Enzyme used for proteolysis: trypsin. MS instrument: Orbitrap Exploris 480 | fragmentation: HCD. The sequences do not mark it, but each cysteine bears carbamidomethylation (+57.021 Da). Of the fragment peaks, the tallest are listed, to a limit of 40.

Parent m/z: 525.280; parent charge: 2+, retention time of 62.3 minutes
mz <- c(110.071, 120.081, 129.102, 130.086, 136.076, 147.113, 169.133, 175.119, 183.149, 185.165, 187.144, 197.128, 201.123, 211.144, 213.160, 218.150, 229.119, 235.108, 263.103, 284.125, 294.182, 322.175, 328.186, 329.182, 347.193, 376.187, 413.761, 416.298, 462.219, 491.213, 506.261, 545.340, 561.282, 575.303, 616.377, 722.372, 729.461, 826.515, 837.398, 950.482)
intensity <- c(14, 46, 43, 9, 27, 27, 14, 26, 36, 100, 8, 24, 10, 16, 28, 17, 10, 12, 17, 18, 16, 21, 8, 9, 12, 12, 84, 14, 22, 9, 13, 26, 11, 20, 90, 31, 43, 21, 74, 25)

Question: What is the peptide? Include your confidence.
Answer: VLDFLDEAK
ID confidence: 99%

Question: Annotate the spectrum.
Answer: imm F 120.081, y1-H2O 129.102, y1-NH3 130.086, y1 147.113, a2 185.165, y2-NH3 201.123, b2 213.160, y2 218.150, int. LD 229.119, int. DF-CO 235.108, int. DF 263.103, b3 328.186, y3-H2O 329.182, y3 347.193, int. LDF 376.187, y4 462.219, int. DFLD 491.213, y5 575.303, y6 722.372, y7 837.398, y8 950.482

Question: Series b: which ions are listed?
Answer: b2 and b3.

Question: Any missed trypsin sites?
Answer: The peptide contains none.

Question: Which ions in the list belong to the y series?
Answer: y1, y2, y3, y4, y5, y6, y7 and y8.

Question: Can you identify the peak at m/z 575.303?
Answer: m/z 575.303, ion y5, the last 5 residues (LDEAK), charge 1+.